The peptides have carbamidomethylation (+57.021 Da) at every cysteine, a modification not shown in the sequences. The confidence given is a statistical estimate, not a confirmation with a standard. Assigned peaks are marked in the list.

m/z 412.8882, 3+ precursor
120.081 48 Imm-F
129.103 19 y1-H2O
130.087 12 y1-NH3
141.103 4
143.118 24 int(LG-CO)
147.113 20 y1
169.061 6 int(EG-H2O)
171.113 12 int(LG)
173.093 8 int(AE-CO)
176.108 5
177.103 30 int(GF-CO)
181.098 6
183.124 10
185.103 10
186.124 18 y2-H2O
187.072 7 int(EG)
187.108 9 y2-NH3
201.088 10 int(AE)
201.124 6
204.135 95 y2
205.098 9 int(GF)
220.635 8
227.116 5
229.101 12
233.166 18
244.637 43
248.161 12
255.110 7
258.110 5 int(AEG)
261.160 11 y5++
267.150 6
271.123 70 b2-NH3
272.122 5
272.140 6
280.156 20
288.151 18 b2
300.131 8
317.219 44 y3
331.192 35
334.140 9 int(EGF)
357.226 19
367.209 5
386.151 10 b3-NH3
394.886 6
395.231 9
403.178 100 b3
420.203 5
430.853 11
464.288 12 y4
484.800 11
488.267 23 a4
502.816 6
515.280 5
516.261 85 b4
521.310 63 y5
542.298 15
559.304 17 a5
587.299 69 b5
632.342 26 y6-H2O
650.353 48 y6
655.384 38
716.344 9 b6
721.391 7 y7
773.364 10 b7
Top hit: MRDIAEGFLGK
Match probability: 0.99
Error: +7.7 ppm | Order taken from the database: M1-R2

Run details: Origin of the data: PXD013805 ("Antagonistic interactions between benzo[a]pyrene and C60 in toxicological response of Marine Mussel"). The sample was prepared from Mytilus galloprovincialis. Sample conditions: material: digestive gland. Peptides were produced with trypsin as the protease. The instrument in this experiment was LTQ Orbitrap Velos.